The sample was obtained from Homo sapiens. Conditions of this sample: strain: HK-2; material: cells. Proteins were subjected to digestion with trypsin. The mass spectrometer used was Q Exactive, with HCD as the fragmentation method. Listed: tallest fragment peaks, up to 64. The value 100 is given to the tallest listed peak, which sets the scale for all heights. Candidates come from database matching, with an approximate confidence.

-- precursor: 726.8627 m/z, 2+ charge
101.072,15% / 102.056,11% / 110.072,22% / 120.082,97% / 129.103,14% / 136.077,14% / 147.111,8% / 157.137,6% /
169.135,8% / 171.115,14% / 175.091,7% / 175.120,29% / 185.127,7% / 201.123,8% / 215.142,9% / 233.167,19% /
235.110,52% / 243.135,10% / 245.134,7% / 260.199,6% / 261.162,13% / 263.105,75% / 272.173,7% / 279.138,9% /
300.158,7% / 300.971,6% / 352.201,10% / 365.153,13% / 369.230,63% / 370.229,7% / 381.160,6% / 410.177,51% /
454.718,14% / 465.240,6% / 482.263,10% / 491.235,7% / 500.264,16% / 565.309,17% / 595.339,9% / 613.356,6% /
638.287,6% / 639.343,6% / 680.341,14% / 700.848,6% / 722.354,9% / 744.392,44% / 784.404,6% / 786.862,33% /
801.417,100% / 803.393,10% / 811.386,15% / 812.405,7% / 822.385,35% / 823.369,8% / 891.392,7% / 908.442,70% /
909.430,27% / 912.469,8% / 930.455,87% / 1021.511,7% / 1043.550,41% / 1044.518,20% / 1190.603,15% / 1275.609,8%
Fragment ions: 175.120 (y1 +R), 272.173 (y2 +P), 369.230 (y3 +P), 500.264 (y4 +M), 744.392 (y6 +PF), 801.417 (y7 +G), 930.455 (y8 +E), 1043.550 (y9 +L), 1190.603 (y10 +F), 263.105 (b2 +DF), 410.177 (b3 +F), 352.201 (y3-NH3), 235.110 (a2), 215.142 (int. LE-CO), 233.167 (int. FL-CO), 243.135 (int. LE), 261.162 (int. FL), 300.158 (int. LEG), 102.056 (immonium E), 120.082 (immonium F)
Peptide: DFFLEGPFMPPR (99%)
Calculated mass: 1451.6908 Da; Matched intensity: 58%; Backbone bonds with an ion: 9 of 11; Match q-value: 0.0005; Measured neutral mass: 1451.711 Da; Termini: one end was not made by the enzyme; Residues the ladder does not order: D1-F2, P7-F8